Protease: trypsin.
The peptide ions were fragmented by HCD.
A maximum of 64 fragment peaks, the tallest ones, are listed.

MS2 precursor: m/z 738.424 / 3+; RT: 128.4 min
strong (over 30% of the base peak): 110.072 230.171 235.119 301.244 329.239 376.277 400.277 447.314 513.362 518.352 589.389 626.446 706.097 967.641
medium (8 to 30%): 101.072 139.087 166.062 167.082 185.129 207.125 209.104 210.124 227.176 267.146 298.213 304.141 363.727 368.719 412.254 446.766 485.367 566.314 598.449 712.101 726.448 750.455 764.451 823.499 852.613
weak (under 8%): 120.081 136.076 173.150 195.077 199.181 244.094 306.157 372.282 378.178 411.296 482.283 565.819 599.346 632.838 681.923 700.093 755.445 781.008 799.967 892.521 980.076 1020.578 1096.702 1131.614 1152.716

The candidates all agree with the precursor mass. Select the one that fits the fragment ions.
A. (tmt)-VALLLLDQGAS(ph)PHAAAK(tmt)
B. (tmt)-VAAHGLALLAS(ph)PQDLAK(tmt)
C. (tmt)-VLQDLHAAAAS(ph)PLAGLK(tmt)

Candidate A.

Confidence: near certain
Annotation: 101.072 is immonium Q, 110.072 is immonium H, 185.129 is internal AL, 199.181 is internal LL-CO, 207.125 is internal PH-CO, 209.104 is internal HA, 227.176 is internal LL, 230.171 is tag ion, 235.119 is internal PH, 244.094 is internal DQ, 298.213 is internal ALL, 301.244 is a1, 306.157 is internal PHA, 329.239 is b1, 363.727 is y5++, 372.282 is a2, 376.277 is y1, 400.277 is b2, 411.296 is internal ALLL, 412.254 is y6++, 446.766 is y7-H3PO4++, 447.314 is y2, 482.283 is y8-H3PO4++, 485.367 is a3, 513.362 is b3, 518.352 is y3, 589.389 is y4, 598.449 is a4, 626.446 is b4, 726.448 is y5, 823.499 is y6, 852.613 is b6, 892.521 is y7-H3PO4, 967.641 is b7, 1020.578 is y9-H3PO4, 1152.716 is b9